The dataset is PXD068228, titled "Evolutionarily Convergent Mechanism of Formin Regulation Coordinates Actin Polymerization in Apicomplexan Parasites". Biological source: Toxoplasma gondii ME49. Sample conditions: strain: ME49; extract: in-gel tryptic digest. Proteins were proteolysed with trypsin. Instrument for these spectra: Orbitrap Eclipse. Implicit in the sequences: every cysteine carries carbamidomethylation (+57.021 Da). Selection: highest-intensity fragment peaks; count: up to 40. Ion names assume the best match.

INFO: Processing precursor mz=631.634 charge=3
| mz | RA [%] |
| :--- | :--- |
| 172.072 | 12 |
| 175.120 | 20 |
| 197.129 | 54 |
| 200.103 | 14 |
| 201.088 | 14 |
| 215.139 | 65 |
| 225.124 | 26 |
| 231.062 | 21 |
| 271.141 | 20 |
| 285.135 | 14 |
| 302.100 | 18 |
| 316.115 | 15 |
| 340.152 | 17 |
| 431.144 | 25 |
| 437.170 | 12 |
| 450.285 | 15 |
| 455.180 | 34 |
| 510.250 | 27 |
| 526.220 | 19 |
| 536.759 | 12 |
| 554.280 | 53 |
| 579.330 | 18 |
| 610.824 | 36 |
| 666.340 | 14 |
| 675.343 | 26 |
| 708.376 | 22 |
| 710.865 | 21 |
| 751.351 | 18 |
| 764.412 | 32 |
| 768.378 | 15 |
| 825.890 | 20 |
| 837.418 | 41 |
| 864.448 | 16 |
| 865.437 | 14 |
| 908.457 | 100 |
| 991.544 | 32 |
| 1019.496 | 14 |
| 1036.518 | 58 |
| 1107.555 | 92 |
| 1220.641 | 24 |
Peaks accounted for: 908.457 (y7), 1107.555 (y9), 215.139 (a2), 1036.518 (y8), 554.280 (y9++), 837.418 (y6), 610.824 (y10++), 455.180 (b4-H2O), 510.250 (y8-NH3++), 225.124 (b2-H2O), 675.343 (y11++), 431.144 (int DDAE), 1220.641 (y10), 708.376 (y5), 231.062 (int DD), 710.865 (y12++), 825.890 (y14++), 271.141 (int AQA), 175.120 (y1), 526.220 (b5-H2O), 302.100 (int DDA), 579.330 (y4), 340.152 (b3-H2O), 316.115 (int DAE), 768.378 (y13++), 450.285 (y3), 1019.496 (y8-NH3), 200.103 (int AQ), 201.088 (int AE), 666.340 (y11-H2O++)
Proposed peptide: ELDDAEIAQAEEEFKR
Reliability: 99%
Modifications: none
Formula: C80H125N21O32
Backbone bonds with an ion: 13 of 15
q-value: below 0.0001
Source protein: XPA binding protein 2 family protein (TGME49_305240, A0A125YX83)
Protein's organism: Toxoplasma gondii
Stretches of unproven order: E1-L2, F14-K15